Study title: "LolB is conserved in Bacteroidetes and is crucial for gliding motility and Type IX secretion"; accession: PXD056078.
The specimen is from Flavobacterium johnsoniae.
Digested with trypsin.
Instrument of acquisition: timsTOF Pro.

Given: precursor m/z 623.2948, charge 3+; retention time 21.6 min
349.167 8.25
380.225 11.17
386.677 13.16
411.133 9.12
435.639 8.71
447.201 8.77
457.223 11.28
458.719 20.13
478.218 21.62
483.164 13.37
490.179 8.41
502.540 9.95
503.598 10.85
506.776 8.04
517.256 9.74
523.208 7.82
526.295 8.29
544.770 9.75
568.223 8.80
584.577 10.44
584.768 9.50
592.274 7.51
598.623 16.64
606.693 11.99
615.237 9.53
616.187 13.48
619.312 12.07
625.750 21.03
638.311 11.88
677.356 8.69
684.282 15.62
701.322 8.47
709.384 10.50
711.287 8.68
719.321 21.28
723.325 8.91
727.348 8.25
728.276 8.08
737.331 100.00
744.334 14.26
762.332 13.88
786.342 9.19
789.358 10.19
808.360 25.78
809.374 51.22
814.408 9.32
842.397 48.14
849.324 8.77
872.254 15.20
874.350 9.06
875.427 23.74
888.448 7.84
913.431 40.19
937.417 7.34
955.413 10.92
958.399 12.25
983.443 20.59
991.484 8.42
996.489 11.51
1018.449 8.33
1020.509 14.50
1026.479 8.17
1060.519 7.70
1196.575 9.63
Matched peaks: y3 at 349.167, y4 at 478.218, y7 at 737.331, y8 at 808.360, y10 at 1026.479, y12 at 1196.575, b8 at 842.397, b9 at 913.431, b9++ at 457.223, b10 at 1060.519, y7-H2O at 719.321, y9-H2O at 937.417, a8 at 814.408
Peptide: GQNEDKAVAFASTAESDK - 0.90
Calculated monoisotopic mass: 1866.8595 Da
Error: +1.6 ppm
Explained intensity: 34%
Backbone bonds with an ion: 7 of 17
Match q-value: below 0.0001
Protein: Hypothetical lipoprotein (Fjoh_2288, A5FHJ9)
Protein positions: 94-111
Taxon: Flavobacterium johnsoniae